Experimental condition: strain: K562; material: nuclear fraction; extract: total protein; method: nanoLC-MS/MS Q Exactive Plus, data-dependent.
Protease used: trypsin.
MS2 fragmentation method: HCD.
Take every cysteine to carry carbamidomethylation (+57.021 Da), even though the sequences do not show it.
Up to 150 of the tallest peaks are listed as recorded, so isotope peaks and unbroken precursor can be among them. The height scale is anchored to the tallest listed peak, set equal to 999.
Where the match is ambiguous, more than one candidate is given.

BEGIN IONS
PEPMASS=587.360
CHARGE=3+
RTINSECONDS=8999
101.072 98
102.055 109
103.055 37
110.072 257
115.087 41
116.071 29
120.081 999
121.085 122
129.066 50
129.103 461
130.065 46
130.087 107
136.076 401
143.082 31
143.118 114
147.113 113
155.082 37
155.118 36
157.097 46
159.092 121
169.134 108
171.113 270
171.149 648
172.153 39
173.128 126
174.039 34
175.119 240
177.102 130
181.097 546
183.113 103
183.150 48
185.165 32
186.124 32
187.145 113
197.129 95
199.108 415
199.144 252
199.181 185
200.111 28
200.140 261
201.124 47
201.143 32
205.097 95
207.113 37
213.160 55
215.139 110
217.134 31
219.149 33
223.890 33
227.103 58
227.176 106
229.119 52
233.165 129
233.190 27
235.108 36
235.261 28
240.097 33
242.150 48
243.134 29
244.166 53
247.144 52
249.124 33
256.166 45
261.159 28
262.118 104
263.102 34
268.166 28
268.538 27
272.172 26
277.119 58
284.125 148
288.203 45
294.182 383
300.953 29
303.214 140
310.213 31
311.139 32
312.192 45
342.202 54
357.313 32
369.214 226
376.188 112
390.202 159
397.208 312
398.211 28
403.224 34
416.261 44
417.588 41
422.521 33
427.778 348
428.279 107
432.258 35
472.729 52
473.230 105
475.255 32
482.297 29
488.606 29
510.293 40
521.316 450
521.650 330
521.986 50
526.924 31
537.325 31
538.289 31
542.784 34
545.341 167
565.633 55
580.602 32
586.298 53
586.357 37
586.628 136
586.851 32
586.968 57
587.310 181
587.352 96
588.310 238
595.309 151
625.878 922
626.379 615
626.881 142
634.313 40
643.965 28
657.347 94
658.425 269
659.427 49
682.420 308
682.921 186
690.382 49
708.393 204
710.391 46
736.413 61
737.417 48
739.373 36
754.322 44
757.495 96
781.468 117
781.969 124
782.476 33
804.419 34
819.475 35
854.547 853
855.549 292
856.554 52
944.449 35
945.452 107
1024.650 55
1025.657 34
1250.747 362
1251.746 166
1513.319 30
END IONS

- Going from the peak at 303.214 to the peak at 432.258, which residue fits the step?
  The gap amounts to 129.044; the matching residue is glutamate (E) at residue mass 129.043.

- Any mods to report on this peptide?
  No, there is none to report.

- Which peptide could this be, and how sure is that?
  VVPTLPEGLPVLLEKR (prob. 99%)

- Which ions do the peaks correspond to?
    175.119 y1
  303.214 y2
  432.258 y3
  545.341 y4
  658.425 y5
  757.495 y6
  854.547 y7
  427.778 y7(2+)
  1024.650 y9
  1250.747 y11
  625.878 y11(2+)
  682.420 y12(2+)
  781.468 y14(2+)
  521.316 y14(3+)
  199.144 b2
  171.149 a2
  268.166 int(GLP)
  284.125 int(PEG)
  294.182 int(PTL-H2O)
  310.213 int(LPV)
  312.192 int(PTL)
  397.208 int(LPEG)
  538.289 int(PTLPE)
  595.309 int(PTLPEG)
  102.055 imm(E)
  172.153 a2 isotope
  398.211 int(LPEG) isotope
  428.279 y7(2+) isotope
  521.650 y14(3+) isotope
  521.986 y14(3+) 2nd isotope
  626.379 y11(2+) isotope
  626.881 y11(2+) 2nd isotope
  659.427 y5 isotope
  682.921 y12(2+) isotope
  781.969 y14(2+) isotope
  782.476 y14(2+) 2nd isotope
  855.549 y7 isotope
  856.554 y7 2nd isotope
  1025.657 y9 isotope
  1251.746 y11 isotope